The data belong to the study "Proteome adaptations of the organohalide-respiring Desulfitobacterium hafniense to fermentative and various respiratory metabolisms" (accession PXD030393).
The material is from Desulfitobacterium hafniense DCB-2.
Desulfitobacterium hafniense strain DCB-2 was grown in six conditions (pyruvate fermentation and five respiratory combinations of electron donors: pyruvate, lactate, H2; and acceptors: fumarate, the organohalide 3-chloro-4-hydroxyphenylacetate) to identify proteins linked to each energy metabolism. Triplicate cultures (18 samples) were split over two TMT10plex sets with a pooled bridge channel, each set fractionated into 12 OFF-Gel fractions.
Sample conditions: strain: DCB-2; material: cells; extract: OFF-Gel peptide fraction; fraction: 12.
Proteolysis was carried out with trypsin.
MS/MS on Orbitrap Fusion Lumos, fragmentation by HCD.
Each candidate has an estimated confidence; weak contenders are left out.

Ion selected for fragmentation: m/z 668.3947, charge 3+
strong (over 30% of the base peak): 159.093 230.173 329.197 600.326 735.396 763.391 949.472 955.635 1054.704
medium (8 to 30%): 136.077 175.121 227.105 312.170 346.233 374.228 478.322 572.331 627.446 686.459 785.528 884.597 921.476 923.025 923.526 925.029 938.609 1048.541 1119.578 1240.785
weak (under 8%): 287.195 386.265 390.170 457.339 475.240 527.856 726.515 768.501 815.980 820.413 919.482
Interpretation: [+229.1629]-GSPEYWVAVVK[+229.1629]PGR
Probability: 99%
Theoretical neutral mass: 2002.1406 Da | Intensity explained: 89% | Backbone bonds with an ion: 11 of 13 | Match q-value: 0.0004 | Protein: Large ribosomal subunit protein uL16 (rplP, B8G1X3) | Protein positions: 88-101 | Measured neutral mass: 2002.162 Da | Residues the ladder does not order: P3-E4, P12-G13
Fragment matches:
175.121	y1
329.197	y3
686.459	y4
785.528	y5
884.597	y6
955.635	y7
478.322	y7++
1054.704	y8
527.856	y8++
1240.785	y9
287.195	b1
374.228	b2
600.326	b4
763.391	b5
949.472	b6
1048.541	b7
1119.578	b8
312.170	y3-NH3
768.501	y5-NH3
938.609	y7-NH3
346.233	a2
572.331	a4
735.396	a5
921.476	a6
227.105	internal PE
390.170	internal PEY
457.339	internal VK[+229.1629]
627.446	internal AVVK[+229.1629]
136.077	imm(Y)
159.093	imm(W)
230.173	whole tag